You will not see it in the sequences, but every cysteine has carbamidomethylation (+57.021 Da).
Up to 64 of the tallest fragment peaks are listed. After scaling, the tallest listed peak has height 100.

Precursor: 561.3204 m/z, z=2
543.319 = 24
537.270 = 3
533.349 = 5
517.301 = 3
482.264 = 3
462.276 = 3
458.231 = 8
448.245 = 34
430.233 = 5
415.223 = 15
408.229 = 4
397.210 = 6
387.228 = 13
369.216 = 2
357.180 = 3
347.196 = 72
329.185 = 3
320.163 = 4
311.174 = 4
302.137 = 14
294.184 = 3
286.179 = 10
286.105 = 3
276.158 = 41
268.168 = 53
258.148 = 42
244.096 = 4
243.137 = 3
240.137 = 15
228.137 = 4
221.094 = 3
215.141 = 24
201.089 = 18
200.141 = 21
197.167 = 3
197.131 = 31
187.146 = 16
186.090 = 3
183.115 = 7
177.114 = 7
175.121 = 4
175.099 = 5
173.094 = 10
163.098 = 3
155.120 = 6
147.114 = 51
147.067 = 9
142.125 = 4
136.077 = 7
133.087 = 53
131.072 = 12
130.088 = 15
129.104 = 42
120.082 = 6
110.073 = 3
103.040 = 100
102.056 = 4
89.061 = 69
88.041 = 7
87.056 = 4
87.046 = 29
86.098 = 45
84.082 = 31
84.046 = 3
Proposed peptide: unassigned
Observed mass: 1120.626 Da

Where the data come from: The sample comes from Borreliella burgdorferi. Recorded for this sample: strain: B31; time: stationary phase; method: Q Exactive.